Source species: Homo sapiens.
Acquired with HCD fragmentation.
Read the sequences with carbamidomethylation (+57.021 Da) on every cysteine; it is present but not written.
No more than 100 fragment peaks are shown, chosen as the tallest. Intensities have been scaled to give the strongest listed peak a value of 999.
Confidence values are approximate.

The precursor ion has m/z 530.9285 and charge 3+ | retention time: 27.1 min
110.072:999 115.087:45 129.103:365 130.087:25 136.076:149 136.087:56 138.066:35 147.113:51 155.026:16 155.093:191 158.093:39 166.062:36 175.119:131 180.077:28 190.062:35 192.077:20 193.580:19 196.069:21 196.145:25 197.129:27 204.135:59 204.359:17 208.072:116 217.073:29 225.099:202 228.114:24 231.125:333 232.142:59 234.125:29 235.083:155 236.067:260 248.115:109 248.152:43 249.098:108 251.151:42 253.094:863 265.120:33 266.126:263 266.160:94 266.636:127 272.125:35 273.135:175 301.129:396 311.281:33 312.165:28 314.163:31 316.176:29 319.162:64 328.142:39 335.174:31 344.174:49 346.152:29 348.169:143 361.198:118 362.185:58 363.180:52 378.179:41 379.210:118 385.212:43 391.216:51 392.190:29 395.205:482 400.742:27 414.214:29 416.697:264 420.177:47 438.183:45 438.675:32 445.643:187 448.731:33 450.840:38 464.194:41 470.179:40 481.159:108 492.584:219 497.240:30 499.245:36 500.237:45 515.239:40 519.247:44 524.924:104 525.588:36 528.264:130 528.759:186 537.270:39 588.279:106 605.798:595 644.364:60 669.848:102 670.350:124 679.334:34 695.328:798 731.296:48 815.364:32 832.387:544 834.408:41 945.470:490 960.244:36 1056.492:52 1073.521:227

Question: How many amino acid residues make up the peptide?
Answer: It contains 12 residues.

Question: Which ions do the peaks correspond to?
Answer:
175.119 y1
232.142 y2
395.205 y3
266.636 y4++
695.328 y5
348.169 y5++
832.387 y6
416.697 y6++
945.470 y7
1073.521 y8
537.270 y8++
605.798 y9++
669.848 y10++
492.584 y11+++
253.094 b2
448.731 b7++
158.093 y1-NH3
378.179 y3-NH3
515.239 y4-NH3
815.364 y6-NH3
528.759 y8-NH3++
235.083 b2-H2O
363.180 b3-H2O
500.237 b4-H2O
225.099 a2
524.924 prec-H2O+++
251.151 IH internal
266.126 HQ internal
266.160 HK internal
273.135 HY-CO internal
301.129 HY internal
379.210 HQI internal
414.214 IHY internal
464.194 YHY internal
110.072 imm(H)
136.076 imm(Y)
670.350 y10++ M+1

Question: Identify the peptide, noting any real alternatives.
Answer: DHKHQIHYHYGR - 99%